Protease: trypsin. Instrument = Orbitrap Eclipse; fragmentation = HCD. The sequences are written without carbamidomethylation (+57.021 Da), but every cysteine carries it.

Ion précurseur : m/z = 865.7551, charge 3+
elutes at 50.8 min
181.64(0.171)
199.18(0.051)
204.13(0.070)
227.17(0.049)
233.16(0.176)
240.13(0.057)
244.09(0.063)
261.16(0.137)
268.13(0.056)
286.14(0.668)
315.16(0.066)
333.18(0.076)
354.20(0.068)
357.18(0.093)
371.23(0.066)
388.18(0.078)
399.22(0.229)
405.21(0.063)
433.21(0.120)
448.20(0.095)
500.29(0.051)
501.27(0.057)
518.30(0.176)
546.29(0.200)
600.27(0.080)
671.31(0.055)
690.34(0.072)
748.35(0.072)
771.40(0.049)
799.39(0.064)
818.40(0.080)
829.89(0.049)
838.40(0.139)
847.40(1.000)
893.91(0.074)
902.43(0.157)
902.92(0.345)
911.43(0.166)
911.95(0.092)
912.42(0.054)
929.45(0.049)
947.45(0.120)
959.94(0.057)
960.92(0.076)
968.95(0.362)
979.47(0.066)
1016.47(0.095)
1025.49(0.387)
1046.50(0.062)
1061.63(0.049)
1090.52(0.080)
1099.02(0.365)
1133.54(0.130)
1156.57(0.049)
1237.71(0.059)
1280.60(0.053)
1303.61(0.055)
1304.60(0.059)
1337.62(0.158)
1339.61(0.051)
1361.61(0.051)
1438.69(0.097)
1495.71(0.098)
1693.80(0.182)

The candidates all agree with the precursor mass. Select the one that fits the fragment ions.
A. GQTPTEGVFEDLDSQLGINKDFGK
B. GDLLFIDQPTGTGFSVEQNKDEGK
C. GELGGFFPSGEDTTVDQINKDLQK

Chosen: B (GDLLFIDQPTGTGFSVEQNKDEGK). b and y ions matched in the spectrum: 2 for A, 22 for B and 1 for C.

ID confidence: 99%
Ion assignments: 204.13: y2 +GK | 333.18: y3 +E | 448.20: y4 +D | 690.34: y6 +NK | 818.40: y7 +Q | 947.45: y8 +E | 1046.50: y9 +V | 1133.54: y10 +S | 1280.60: y11 +F | 1337.62: y12 +G | 1438.69: y13 +T | 1495.71: y14 +G | 748.35: y14^2 | 1693.80: y16 +PT | 847.40: y16^2 | 911.43: y17^2 +Q | 968.95: y18^2 +D | 1025.49: y19^2 +I | 1099.02: y20^2 +F | 286.14: b3 +GDL | 399.22: b4 +L | 546.29: b5 +F | 315.16: y3-18 | 838.40: y16-18^2 | 902.43: y17-18^2 | 902.92: y17-17^2 | 959.94: y18-18^2 | 1016.47: y19-18^2 | 1090.52: y20-17^2 | 268.13: b3-18 | 371.23: a4 | 518.30: a5 | 199.18: int. LL-28 | 227.17: int. LL | 233.16: int. LF-28 | 244.09: int. DQ | 261.16: int. LF | 357.18: int. IDQ